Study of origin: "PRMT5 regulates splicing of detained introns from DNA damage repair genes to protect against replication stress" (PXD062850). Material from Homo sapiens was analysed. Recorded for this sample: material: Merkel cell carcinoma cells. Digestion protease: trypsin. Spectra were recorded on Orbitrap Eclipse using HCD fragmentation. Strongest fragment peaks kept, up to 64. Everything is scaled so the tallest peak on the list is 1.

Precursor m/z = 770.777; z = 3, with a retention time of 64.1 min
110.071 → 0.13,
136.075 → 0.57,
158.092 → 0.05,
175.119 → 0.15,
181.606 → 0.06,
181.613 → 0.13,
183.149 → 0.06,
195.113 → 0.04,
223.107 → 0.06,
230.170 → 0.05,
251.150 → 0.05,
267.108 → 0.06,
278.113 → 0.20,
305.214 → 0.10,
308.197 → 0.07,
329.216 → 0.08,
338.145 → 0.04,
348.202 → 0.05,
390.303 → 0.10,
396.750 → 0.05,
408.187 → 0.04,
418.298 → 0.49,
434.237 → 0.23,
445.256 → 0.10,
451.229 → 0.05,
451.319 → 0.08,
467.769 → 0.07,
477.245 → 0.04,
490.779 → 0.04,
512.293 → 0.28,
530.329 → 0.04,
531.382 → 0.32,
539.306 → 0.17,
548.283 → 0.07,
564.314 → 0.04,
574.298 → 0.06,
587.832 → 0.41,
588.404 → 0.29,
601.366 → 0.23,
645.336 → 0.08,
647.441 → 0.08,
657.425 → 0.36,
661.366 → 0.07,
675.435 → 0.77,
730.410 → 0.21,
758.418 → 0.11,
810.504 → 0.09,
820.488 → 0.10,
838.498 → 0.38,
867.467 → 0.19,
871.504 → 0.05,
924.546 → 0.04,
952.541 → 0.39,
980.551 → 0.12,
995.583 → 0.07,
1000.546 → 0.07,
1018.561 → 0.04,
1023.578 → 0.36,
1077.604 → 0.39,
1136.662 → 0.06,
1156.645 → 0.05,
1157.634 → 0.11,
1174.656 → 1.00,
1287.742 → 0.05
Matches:
1) (+304.21)-LLGSYNALPPLHEALLER - 99%
Modified residues: a TMTpro tag on the N-terminus; Molecular formula: C100[13C]7H173N25[15N]2O29; Calculated mass: 2309.3068 Da; Matched intensity: 88%; Organism: Homo sapiens
Annotated peaks:
110.071 → 0.13 (Imm-H),
136.075 → 0.57 (Imm-Y),
158.092 → 0.05 (y1-NH3),
175.119 → 0.15 (y1),
181.606 → 0.06 (?),
181.613 → 0.13 (?),
183.149 → 0.06 (?),
195.113 → 0.04 (int PP),
223.107 → 0.06 (?),
230.170 → 0.05 (?),
251.150 → 0.05 (int LH),
267.108 → 0.06 (int HE),
278.113 → 0.20 (int YN),
305.214 → 0.10 (whole tag),
308.197 → 0.07 (int LPP),
329.216 → 0.08 (?),
338.145 → 0.04 (int HEA),
348.202 → 0.05 (int PLH),
390.303 → 0.10 (a1),
396.750 → 0.05 (?),
408.187 → 0.04 (?),
418.298 → 0.49 (b1),
434.237 → 0.23 (y7 2+),
445.256 → 0.10 (int PPLH),
451.229 → 0.05 (int LHEA),
451.319 → 0.08 (?),
467.769 → 0.07 (?),
477.245 → 0.04 (int PLHE),
490.779 → 0.04 (y8 2+),
512.293 → 0.28 (?),
530.329 → 0.04 (y4),
531.382 → 0.32 (b2),
539.306 → 0.17 (y9 2+),
548.283 → 0.07 (int PLHEA),
564.314 → 0.04 (?),
574.298 → 0.06 (int PPLHE),
587.832 → 0.41 (y10 2+),
588.404 → 0.29 (b3),
601.366 → 0.23 (y5),
645.336 → 0.08 (int PPLHEA),
647.441 → 0.08 (a4),
657.425 → 0.36 (b4-H2O),
661.366 → 0.07 (int PLHEAL),
675.435 → 0.77 (b4),
730.410 → 0.21 (y6),
758.418 → 0.11 (?),
810.504 → 0.09 (a5),
820.488 → 0.10 (b5-H2O),
838.498 → 0.38 (b5),
867.467 → 0.19 (y7),
871.504 → 0.05 (?),
924.546 → 0.04 (a6),
952.541 → 0.39 (b6),
980.551 → 0.12 (y8),
995.583 → 0.07 (a7),
1000.546 → 0.07 (?),
1018.561 → 0.04 (?),
1023.578 → 0.36 (b7),
1077.604 → 0.39 (y9),
1136.662 → 0.06 (b8),
1156.645 → 0.05 (y10-H2O),
1157.634 → 0.11 (y10-NH3),
1174.656 → 1.00 (y10),
1287.742 → 0.05 (y11)